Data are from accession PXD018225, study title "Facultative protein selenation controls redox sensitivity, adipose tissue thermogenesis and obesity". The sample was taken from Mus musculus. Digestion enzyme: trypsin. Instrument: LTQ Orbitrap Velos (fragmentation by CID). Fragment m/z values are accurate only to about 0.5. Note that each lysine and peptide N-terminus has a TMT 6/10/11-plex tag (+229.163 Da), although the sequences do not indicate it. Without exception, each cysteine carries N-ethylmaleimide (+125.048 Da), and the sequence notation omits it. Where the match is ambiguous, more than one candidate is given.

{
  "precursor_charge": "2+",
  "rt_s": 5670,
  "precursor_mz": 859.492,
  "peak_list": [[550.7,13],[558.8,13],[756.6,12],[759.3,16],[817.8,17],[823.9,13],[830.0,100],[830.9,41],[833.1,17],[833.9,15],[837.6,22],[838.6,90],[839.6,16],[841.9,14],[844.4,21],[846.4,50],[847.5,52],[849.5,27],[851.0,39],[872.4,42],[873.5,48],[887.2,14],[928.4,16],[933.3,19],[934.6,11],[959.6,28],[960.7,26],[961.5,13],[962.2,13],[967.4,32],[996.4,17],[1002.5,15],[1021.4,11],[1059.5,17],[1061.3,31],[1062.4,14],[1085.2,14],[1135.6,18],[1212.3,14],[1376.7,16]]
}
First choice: LLQFDLPGTSLER
Chance of being right: 60%
Runners-up: nothing close
Peaks accounted for:
y7	759.3
b5	846.4
y8	872.4
b6	959.6